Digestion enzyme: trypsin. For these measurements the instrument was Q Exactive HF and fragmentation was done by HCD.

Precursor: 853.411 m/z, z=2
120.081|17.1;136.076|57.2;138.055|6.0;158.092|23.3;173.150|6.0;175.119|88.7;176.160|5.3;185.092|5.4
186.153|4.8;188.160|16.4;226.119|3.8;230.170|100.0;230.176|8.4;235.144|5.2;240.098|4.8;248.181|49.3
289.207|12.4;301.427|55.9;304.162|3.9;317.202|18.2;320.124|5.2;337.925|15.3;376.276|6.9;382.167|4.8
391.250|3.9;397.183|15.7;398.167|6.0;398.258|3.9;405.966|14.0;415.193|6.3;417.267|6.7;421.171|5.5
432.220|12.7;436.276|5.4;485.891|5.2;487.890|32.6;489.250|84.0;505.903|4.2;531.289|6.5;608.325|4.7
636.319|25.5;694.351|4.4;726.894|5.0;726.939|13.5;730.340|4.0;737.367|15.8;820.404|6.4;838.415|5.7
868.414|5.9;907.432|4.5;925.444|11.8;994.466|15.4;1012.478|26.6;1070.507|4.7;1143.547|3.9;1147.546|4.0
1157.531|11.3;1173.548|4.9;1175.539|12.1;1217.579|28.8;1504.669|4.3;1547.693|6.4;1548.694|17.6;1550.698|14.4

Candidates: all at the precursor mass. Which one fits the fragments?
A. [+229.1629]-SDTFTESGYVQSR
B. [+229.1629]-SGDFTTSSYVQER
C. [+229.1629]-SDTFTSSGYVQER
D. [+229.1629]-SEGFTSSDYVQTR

B: [+229.1629]-SGDFTTSSYVQER.

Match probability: 0.90
Identified fragments: y1 175.12, y2 304.16, y3 432.22, y4 531.29, y5 694.35, y7 868.41, y9 1070.51, y10 1217.58, b1 317.20, b3 489.25, b4 636.32, b5 737.37, b6 838.42, b7 925.44, b8 1012.48, b9 1175.54, y1-NH3 158.09, y3-NH3 415.19, b6-H2O 820.40, b7-H2O 907.43, b8-H2O 994.47, b9-H2O 1157.53, a1 289.21, a4 608.33, a9 1147.55, int. GDF 320.12, int. GDFT 421.17, imm. F 120.08, imm. Y 136.08, tag ion 230.17